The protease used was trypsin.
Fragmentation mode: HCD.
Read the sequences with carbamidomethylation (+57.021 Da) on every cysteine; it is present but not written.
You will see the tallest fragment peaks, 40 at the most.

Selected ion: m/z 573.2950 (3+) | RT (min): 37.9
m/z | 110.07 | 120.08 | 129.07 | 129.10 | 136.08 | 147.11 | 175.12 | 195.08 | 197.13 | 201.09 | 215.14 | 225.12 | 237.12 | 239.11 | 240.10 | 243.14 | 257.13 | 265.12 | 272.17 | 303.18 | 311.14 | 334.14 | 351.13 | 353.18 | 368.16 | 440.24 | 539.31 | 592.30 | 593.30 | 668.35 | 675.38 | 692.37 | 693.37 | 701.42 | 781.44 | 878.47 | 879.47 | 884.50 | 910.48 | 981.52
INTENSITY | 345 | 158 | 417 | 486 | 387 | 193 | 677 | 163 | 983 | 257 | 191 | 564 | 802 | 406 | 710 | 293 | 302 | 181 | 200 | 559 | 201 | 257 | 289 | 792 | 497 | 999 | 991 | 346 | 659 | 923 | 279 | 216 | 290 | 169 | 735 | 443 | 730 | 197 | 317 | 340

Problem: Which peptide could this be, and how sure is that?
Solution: (pyro)-QLQQQQAELEVHQR (confidence 99%)

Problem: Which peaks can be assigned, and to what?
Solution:
ion	m/z
y_3	440.24
y_4	539.31
a_2	197.13
y_5	668.35
b_3	353.18
y_6	781.44
y_1	175.12
b_2	225.12
y_2	303.18
immonium H	110.07
y_8	981.52
y_7	910.48
internal QQ	257.13
internal EL	243.14
internal AE	201.09
internal EL-CO	215.14

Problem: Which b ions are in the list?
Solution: b2 and b3.